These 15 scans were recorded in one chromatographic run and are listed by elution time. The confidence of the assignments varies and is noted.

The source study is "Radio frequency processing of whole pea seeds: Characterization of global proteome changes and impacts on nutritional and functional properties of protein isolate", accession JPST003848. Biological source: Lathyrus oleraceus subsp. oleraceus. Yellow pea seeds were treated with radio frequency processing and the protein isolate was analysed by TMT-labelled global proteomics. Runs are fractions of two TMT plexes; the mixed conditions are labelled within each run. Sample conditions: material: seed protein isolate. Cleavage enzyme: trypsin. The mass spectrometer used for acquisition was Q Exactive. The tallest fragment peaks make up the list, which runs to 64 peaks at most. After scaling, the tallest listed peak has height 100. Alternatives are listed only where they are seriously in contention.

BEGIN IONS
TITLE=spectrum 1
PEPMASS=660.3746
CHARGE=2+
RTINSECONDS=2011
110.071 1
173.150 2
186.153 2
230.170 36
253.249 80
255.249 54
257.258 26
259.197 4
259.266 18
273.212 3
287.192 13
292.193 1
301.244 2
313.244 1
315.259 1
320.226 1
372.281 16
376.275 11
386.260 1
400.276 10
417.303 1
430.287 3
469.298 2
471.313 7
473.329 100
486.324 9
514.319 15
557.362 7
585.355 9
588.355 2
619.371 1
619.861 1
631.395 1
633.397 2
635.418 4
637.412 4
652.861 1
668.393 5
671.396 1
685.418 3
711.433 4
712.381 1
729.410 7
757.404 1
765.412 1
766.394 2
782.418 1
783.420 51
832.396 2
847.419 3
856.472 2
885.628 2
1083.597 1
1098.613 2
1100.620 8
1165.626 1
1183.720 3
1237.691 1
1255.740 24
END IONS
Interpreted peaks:
mz,ion
376.275,y1
473.329,y2
588.355,y3
287.192,b1
400.276,b2
514.319,b3
585.355,b4
847.419,b6
671.396,y4-CH4SO
856.472,y6-CH4SO
668.393,b5-CH4SO
783.420,b6-CH4SO
259.197,a1
372.281,a2
486.324,a3
557.362,a4
230.170,tag ion
Putative peptide: [+229.1629]-GINAM[+15.9949]DPK[+229.1629] (prob. 0.99)
Formula: C51[13C]8H100N12[15N]2O17S
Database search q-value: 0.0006
Neutral mass: 1318.735 Da

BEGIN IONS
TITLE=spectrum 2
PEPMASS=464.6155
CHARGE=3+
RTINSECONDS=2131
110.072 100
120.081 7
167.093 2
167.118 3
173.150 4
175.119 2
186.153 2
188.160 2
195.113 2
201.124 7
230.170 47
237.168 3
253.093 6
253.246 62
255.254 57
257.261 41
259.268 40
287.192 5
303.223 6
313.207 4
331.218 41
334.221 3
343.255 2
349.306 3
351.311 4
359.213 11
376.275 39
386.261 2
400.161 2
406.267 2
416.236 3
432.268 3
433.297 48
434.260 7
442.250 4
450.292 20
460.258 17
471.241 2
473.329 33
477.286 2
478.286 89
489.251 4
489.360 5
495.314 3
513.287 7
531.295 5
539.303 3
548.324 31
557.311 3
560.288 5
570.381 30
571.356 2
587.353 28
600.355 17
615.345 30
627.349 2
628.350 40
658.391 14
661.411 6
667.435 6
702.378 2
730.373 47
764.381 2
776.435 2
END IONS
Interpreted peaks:
mz,ion
376.275,y1
473.329,y2
237.168,y2(2+)
570.381,y3
667.435,y4
334.221,y4(2+)
359.213,b1
460.258,b2
557.311,b3
628.350,b4
442.250,b2-H2O
539.303,b3-H2O
331.218,a1
432.268,a2
600.355,a4
230.170,tag ion
Putative peptide: [+229.1629]-ETPAPPPPK[+229.1629] (prob. 0.99)
Formula: C59[13C]8H108N12[15N]2O17
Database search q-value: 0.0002
Organism: Pisum sativum
Neutral mass: 1390.825 Da

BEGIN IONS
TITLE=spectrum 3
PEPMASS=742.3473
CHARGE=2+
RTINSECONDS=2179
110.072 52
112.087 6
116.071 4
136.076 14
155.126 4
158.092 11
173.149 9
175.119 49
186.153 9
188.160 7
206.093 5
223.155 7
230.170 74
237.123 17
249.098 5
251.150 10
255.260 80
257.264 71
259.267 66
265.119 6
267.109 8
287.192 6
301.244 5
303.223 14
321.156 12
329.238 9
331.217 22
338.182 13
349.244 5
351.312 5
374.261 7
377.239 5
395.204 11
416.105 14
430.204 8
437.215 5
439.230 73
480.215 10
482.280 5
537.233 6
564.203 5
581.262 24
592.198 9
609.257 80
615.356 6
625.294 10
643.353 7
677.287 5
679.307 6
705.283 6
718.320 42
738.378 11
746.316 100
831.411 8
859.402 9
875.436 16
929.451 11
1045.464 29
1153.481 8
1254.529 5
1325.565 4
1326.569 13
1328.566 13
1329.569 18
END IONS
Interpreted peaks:
mz,ion
175.119,y1
338.182,y2
439.230,y3
625.294,y5
738.378,y6
875.436,y7
1153.481,y9
331.217,b1
480.215,b2
609.257,b3
746.316,b4
859.402,b5
430.204,b5(2+)
1045.464,b7
158.092,y1-NH3
321.156,y2-NH3
537.233,y4-NH3
303.223,a1
581.262,a3
718.320,a4
223.155,int. HL-CO
237.123,int. TY-CO
249.098,int. EH-H2O
251.150,int. HL
265.119,int. TY
267.109,int. EH
416.105,int. C[+45.9877]EH
437.215,int. HLAD
110.072,Imm-H
112.087,Imm-R-NH3
136.076,Imm-Y
230.170,tag ion
Putative peptide: [+229.1629]-TC[+45.9877]EHLADTYR (prob. 0.90)
Neutral mass: 1482.680 Da

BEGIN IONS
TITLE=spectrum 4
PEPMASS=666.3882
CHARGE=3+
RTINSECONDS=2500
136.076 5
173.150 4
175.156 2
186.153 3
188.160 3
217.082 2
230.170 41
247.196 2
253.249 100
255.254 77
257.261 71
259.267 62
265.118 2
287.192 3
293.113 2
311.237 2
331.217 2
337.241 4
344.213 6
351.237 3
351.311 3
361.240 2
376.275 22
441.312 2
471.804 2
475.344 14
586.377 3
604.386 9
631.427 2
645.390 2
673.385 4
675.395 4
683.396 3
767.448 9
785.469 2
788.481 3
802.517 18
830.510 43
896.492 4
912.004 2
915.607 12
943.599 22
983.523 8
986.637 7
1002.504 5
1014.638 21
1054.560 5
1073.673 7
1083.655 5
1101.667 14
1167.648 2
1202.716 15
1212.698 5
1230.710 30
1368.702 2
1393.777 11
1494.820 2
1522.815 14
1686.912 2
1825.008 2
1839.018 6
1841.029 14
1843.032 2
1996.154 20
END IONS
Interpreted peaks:
mz,ion
376.275,y1
475.344,y2
604.386,y3
767.448,y4
896.492,y5
983.523,y6
1054.560,y7
1167.648,y8
344.213,b1
351.237,b2(2+)
830.510,b3
943.599,b4
1014.638,b5
1101.667,b6
1230.710,b7
1393.777,b8
1522.815,b9
586.377,y3-H2O
1083.655,b6-H2O
1212.698,b7-H2O
802.517,a3
915.607,a4
986.637,a5
1073.673,a6
1202.716,a7
1494.820,a9
136.076,Imm-Y
230.170,tag ion
Putative peptide: [+229.1629]-NK[+229.1629]ELASEYEVK[+229.1629] (prob. 0.99)
Formula: C81[13C]12H152N17[15N]3O27
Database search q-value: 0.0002
Organism: Pisum sativum
Neutral mass: 1996.143 Da

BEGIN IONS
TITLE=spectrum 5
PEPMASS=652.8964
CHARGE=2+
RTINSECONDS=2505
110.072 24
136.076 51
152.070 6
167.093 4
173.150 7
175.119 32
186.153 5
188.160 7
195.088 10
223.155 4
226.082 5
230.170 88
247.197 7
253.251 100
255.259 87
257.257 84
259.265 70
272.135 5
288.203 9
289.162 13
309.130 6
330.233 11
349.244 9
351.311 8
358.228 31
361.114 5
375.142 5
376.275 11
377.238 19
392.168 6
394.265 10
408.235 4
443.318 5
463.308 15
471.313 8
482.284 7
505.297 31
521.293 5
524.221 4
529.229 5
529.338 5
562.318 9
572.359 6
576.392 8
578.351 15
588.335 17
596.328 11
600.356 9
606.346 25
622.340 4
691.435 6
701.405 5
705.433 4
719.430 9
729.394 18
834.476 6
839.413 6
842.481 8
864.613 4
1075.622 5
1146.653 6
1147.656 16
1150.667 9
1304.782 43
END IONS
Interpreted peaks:
mz,ion
376.275,y1
463.308,y2
576.392,y3
705.433,y4
834.476,y5
358.228,b1
471.313,b2
600.356,b3
729.394,b4
842.481,b5
330.233,a1
443.318,a2
572.359,a3
701.405,a4
1304.782,precursor
230.170,tag ion
Putative peptide: [+229.1629]-QLEELSK[+229.1629] (prob. 0.45) / [+229.1629]-QIEELSK[+229.1629] (prob. 0.45)
Neutral mass: 1303.778 Da

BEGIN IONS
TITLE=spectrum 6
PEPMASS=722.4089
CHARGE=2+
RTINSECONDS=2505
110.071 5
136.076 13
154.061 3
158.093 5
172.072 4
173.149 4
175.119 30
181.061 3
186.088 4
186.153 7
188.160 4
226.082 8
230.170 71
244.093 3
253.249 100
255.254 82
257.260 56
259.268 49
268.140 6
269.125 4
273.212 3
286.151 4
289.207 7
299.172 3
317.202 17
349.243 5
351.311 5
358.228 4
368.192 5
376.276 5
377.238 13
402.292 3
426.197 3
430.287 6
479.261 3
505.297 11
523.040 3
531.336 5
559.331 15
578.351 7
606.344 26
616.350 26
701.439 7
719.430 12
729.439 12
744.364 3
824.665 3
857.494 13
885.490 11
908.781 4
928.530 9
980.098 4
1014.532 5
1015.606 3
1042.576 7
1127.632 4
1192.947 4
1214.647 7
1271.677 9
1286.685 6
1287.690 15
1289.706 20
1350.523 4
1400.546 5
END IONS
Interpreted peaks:
mz,ion
175.119,y1
885.490,y8
1014.532,y9
317.202,b1
430.287,b2
559.331,b3
616.350,b4
729.439,b5
857.494,b6
928.530,b7
1042.576,b8
158.093,y1-NH3
286.151,y2-NH3
289.207,a1
402.292,a2
531.336,a3
701.439,a5
299.172,int. GLQ
230.170,tag ion
Putative peptide: [+229.1629]-SLEGLQANVQR (prob. 0.99)
Formula: C58[13C]4H107N18[15N]O20
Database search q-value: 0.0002
Neutral mass: 1442.803 Da

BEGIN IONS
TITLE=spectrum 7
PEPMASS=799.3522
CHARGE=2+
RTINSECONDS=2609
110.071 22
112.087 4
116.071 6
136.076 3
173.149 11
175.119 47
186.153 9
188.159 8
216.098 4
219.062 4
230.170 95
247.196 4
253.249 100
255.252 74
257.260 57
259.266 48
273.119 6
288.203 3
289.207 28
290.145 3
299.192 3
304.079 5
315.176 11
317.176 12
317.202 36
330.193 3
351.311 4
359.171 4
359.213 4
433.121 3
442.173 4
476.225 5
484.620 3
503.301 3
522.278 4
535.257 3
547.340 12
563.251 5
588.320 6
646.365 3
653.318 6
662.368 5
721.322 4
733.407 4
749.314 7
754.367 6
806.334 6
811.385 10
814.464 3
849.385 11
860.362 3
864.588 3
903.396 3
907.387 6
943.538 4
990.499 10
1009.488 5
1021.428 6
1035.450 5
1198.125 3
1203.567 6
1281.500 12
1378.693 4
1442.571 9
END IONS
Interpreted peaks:
mz,ion
175.119,y1
290.145,y2
476.225,y3
849.385,y7
1035.450,y9
1281.500,y11
317.202,b1
563.251,b3
749.314,b5
806.334,b6
907.387,b7
1021.428,b8
273.119,y2-NH3
289.207,a1
535.257,a3
721.322,a5
304.079,int. PC[+45.9877]G
433.121,int. PC[+45.9877]GE
112.087,Imm-R-NH3
230.170,tag ion
Putative peptide: [+229.1629]-SPC[+45.9877]GEGTNTWDR (prob. 0.90)
Neutral mass: 1596.690 Da

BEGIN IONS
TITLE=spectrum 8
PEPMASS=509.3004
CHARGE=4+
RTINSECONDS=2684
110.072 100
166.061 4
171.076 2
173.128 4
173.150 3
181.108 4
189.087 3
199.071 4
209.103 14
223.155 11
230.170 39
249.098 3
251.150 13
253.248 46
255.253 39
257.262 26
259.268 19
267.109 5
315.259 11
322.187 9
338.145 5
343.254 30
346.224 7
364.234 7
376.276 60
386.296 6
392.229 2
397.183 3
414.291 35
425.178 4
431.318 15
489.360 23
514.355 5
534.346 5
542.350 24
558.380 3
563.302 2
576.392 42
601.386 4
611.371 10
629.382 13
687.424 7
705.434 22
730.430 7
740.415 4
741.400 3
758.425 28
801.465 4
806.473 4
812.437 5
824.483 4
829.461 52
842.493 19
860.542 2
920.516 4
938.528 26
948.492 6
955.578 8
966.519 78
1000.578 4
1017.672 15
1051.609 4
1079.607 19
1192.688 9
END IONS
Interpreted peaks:
mz,ion
376.276,y1
489.360,y2
576.392,y3
705.434,y4
842.493,y5
955.578,y6
343.254,b1
414.291,b2
542.350,b3
629.382,b4
758.425,b5
829.461,b6
966.519,b7
1079.607,b8
1192.688,b9
558.380,y3-H2O
687.424,y4-H2O
824.483,y5-H2O
611.371,b4-H2O
740.415,b5-H2O
741.400,b5-NH3
812.437,b6-NH3
315.259,a1
386.296,a2
514.355,a3
601.386,a4
730.430,a5
801.465,a6
938.528,a7
1051.609,a8
181.108,int. AH-CO
209.103,int. AH
223.155,int. HI-CO
249.098,int. HE-H2O
251.150,int. HI
267.109,int. HE
322.187,int. AHI
338.145,int. EAH
364.234,int. HII
425.178,int. SEAH
110.072,Imm-H
230.170,tag ion
Putative peptide: [+229.1629]-LAQSEAHIIHESLK[+229.1629] (prob. 0.99)
Formula: C85[13C]8H154N22[15N]2O26
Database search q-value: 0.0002
Organism: Pisum sativum
Neutral mass: 2033.172 Da

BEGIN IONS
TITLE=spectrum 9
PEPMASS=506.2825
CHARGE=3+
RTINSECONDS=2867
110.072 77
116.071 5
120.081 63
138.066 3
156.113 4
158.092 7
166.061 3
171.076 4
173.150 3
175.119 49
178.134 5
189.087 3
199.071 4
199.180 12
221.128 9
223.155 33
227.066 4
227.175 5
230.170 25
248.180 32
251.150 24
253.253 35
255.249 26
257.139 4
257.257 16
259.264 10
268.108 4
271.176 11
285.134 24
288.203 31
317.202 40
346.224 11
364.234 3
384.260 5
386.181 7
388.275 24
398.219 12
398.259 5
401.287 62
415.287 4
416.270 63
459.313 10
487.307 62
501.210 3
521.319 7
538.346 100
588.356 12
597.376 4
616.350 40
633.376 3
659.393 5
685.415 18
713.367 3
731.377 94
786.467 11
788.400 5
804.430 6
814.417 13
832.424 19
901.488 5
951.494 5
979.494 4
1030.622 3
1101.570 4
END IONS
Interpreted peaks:
mz,ion
175.119,y1
288.203,y2
401.287,y3
538.346,y4
685.415,y5
786.467,y6
901.488,y7
1101.570,y9
317.202,b1
416.270,b2
487.307,b3
616.350,b4
731.377,b5
832.424,b6
979.494,b7
158.092,y1-NH3
271.176,y2-NH3
384.260,y3-NH3
521.319,y4-NH3
398.259,b2-H2O
713.367,b5-H2O
814.417,b6-H2O
388.275,a2
459.313,a3
588.356,a4
804.430,a6
951.494,a7
199.180,int. II-CO
223.155,int. HI-CO
227.175,int. II
251.150,int. HI
257.139,int. FH-CO
285.134,int. FH
364.234,int. HII
386.181,int. TFH
398.219,int. FHI
501.210,int. DTFH
110.072,Imm-H
120.081,Imm-F
230.170,tag ion
Putative peptide: [+229.1629]-SVAEDTFHIIR (prob. 0.99)
Formula: C65[13C]4H110N17[15N]O20
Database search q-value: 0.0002
Neutral mass: 1515.826 Da

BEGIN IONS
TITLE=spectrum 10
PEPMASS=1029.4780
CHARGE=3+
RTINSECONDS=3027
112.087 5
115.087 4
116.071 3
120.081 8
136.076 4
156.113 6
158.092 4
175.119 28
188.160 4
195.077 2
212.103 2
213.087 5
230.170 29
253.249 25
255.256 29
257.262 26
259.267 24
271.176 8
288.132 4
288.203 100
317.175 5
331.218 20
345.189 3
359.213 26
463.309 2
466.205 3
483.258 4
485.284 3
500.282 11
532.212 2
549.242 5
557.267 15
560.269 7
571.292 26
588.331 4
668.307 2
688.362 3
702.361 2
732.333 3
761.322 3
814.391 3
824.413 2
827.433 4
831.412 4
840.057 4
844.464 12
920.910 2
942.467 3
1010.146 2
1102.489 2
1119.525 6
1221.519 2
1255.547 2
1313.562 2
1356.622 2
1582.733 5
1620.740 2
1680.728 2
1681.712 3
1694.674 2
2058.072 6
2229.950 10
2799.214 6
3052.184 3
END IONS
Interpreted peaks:
mz,ion
175.119,y1
288.203,y2
500.282,y4
844.464,y7
359.213,b1
571.292,b3
1119.525,b7
560.269,b7(2+)
668.307,b9(2+)
732.333,b11(2+)
920.910,b14(2+)
2799.214,b22
158.092,y1-NH3
271.176,y2-NH3
483.258,y4-NH3
827.433,y7-NH3
942.467,y8-NH3
824.413,b5-NH3
331.218,a1
213.087,int. PD
288.132,int. TW
345.189,int. STR
549.242,int. DNRY
761.322,int. PDNRYD
112.087,Imm-R-NH3
120.081,Imm-F
136.076,Imm-Y
230.170,tag ion
Putative peptide: [+229.1629]-EPDNRYDSEAGFTETWDSTRPDLR (prob. 0.90)
Formula: C129[13C]4H197N36[15N]O48
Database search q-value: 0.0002
Organism: Pisum sativum
Neutral mass: 3085.412 Da

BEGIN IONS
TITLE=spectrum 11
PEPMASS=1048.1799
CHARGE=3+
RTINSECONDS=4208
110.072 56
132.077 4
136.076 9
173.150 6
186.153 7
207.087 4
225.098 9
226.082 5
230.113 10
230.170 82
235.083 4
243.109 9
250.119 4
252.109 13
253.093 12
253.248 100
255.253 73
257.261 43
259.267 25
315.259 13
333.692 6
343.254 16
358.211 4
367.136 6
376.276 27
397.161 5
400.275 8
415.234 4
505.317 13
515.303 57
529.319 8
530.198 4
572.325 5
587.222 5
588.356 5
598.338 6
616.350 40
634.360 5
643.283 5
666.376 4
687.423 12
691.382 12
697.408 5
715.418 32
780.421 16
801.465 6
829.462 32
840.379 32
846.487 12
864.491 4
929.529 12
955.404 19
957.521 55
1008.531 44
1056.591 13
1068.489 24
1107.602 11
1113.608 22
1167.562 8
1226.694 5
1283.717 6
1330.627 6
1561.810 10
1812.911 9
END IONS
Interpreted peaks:
mz,ion
376.276,y1
505.317,y2
634.360,y3
691.382,y4
840.379,y5
955.404,y6
1068.489,y7
1167.562,y8
1330.627,y9
343.254,b1
400.275,b2
515.303,b3
616.350,b4
715.418,b5
829.462,b6
957.521,b7
1056.591,b8
1113.608,b9
1226.694,b10
1283.717,b11
1561.810,b13
1812.911,b15
598.338,b4-H2O
697.408,b5-H2O
315.259,a1
588.356,a4
687.423,a5
801.465,a6
929.529,a7
225.098,int. DH-CO
243.109,int. NQ
252.109,int. HN
253.093,int. DH
367.136,int. DHN
530.198,int. YDHN
110.072,Imm-H
136.076,Imm-Y
230.170,tag ion
Putative peptide: [+229.1629]-IGDTVNQVGLGYDHNYVLDC[+45.9877]GEEK[+229.1629] (prob. 0.90)
Organism: Pisum sativum
Neutral mass: 3141.518 Da

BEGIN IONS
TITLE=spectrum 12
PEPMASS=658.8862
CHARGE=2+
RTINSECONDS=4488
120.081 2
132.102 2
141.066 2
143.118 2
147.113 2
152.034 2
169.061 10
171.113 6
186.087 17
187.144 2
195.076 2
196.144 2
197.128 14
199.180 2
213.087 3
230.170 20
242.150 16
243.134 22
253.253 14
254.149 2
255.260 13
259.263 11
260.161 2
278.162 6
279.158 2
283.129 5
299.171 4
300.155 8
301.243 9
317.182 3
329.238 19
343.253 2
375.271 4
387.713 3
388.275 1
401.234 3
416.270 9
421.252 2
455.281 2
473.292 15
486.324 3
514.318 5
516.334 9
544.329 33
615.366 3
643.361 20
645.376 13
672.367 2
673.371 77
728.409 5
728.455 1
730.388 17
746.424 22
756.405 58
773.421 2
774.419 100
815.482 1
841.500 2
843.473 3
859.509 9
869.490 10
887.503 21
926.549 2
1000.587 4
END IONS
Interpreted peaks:
mz,ion
132.102,y1
260.161,y2
317.182,y3
329.238,b1
416.270,b2
473.292,b3
544.329,b4
673.371,b5
774.419,b6
887.503,b7
1000.587,b8
242.150,y2-H2O
243.134,y2-NH3
299.171,y3-H2O
300.155,y3-NH3
455.281,b3-H2O
756.405,b6-H2O
869.490,b7-H2O
301.243,a1
388.275,a2
516.334,a4
645.376,a5
746.424,a6
859.509,a7
143.118,int. LG-CO
171.113,int. LG
186.087,int. GQ
230.170,tag ion
Putative peptide: [+229.1629]-VSGAETILGQI (prob. 0.99)
Formula: C55[13C]4H102N13[15N]O19
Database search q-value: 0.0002
Organism: Pisum sativum
Neutral mass: 1315.758 Da

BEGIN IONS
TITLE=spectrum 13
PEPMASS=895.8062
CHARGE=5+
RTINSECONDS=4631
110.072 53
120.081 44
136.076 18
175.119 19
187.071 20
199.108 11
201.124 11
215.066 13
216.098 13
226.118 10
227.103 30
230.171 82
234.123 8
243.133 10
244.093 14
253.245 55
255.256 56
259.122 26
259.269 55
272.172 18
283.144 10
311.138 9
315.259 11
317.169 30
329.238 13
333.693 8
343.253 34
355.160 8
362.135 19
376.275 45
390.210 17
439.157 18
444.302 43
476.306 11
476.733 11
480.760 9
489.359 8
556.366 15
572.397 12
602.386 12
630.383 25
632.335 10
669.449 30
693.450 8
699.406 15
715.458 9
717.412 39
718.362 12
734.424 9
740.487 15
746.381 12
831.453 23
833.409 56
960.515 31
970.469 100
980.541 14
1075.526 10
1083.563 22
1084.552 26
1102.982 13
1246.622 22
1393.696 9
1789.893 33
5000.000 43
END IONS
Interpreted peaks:
mz,ion
175.119,y1
390.210,y3
632.335,y5
746.381,y6
833.409,y7
970.469,y8
1083.563,y9
1246.622,y10
1393.696,y11
343.253,b1
444.302,b2
630.383,b3
717.412,b4
831.453,b5
1075.526,b7
1102.982,b18(2+)
476.733,y8-H2O(2+)
699.406,b4-H2O
315.259,a1
602.386,a3
187.071,int. EG
201.124,int. SL
216.098,int. SQ
243.133,int. LE
244.093,int. NE
283.144,int. FY-CO
311.138,int. FY
439.157,int. HEGD
110.072,Imm-H
120.081,Imm-F
136.076,Imm-Y
230.171,tag ion
Putative peptide: [+229.1629]-LTWSNEDGTGTM[+15.9949]DIHEGDVC[+45.9877]SLGEGSVFYIHSNLESQR (prob. 0.90)
Organism: Pisum sativum
Neutral mass: 4473.995 Da

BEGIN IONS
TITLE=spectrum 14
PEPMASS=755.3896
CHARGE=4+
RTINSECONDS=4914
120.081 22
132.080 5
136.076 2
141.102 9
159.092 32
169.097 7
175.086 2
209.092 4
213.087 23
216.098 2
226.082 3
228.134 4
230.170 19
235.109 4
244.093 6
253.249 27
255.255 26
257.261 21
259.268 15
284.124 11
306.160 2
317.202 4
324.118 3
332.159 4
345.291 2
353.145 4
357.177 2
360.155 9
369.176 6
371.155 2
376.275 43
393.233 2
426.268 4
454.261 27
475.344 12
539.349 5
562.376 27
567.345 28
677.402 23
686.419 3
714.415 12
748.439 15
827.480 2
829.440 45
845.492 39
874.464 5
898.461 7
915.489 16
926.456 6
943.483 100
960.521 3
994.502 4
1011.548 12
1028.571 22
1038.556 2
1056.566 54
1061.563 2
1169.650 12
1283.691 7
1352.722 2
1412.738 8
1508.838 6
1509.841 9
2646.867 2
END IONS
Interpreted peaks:
mz,ion
376.275,y1
475.344,y2
562.376,y3
677.402,y4
748.439,y5
845.492,y6
960.521,y7
1061.563,y8
317.202,b1
454.261,b2
567.345,b3
714.415,b4
829.440,b5
943.483,b6
1056.566,b7
1169.650,b8
1283.691,b9
1412.738,b10
827.480,y6-H2O
926.456,b6-NH3
1038.556,b7-H2O
426.268,a2
539.349,a3
686.419,a4
915.489,a6
1028.571,a7
141.102,int. PA-CO
169.097,int. PA
213.087,int. PD
216.098,int. NE-CO
226.082,int. NE-H2O
228.134,int. NI
244.093,int. NE
284.124,int. DPA
357.177,int. INE
360.155,int. PDF
371.155,int. PADS
120.081,Imm-F
159.092,Imm-W
230.170,tag ion
Putative peptide: [+229.1629]-SHLFDNIINEPDFWTDPADSVK[+229.1629] (prob. 0.99)
Formula: C132[13C]8H206N30[15N]2O42
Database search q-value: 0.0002
Organism: Pisum sativum
Neutral mass: 3017.529 Da

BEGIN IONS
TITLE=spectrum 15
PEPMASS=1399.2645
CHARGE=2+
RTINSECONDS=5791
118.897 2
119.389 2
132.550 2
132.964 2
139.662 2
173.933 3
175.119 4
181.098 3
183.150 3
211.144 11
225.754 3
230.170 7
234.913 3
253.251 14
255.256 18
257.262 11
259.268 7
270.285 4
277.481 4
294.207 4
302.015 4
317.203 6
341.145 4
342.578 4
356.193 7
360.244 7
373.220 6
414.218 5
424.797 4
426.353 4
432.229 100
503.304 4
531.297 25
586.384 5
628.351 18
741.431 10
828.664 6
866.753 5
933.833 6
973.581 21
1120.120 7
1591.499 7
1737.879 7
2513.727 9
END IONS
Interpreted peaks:
mz,ion
175.119,y1
373.220,y3
973.581,y9
317.203,b1
432.229,b2
531.297,b3
628.351,b4
741.431,b5
356.193,y3-NH3
414.218,b2-H2O
503.304,a3
183.150,int. PI-CO
211.144,int. PI
341.145,int. PNE
230.170,tag ion
Putative peptide: [+229.1629]-SDVPIITPNELTEADGLLLGFPTR (prob. 0.90)
Formula: C123[13C]4H206N29[15N]O40
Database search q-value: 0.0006
Organism: Pisum sativum
Neutral mass: 2796.514 Da